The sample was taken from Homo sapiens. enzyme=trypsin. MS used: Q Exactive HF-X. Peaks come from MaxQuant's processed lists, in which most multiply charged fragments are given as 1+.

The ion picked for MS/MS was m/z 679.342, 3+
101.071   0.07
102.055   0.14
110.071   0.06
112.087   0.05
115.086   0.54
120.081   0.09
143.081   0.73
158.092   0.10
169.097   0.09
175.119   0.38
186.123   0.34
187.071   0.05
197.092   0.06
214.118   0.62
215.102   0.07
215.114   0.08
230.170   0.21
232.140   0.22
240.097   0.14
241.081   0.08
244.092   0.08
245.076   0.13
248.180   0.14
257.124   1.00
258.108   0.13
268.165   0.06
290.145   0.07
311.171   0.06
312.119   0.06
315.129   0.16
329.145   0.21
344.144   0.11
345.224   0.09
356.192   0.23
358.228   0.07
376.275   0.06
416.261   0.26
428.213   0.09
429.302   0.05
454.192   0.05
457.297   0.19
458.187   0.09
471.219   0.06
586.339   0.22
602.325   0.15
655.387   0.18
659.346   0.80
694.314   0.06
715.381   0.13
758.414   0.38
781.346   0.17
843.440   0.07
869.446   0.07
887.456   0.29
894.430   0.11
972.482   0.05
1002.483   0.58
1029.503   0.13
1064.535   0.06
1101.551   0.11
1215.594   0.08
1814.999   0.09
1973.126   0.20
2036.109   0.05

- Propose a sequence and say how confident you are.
  (+229.16)-AGVEEQEGLLSFQEDR
Confidence in the match: confident, 99%
Other contenders: n/a

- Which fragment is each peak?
  y1 = 175.119 | b4 = 586.339 | whole tag = 230.170 | b3 = 457.297 | y6 = 781.346 | imm. E = 102.055 | b5 = 715.381 | b8 = 1029.503 | y7 = 894.430 | y1-NH3 = 158.092 | imm. F = 120.081 | b2 = 358.228 | imm. Q = 101.071 | y2 = 290.145 | b6 = 843.440 | y9 = 1064.535 | y5 = 694.314 | a3 = 429.302 | imm. R-NH3 = 112.087 | b7 = 972.482

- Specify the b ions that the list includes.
  b2, b3, b4, b5, b6, b7 and b8.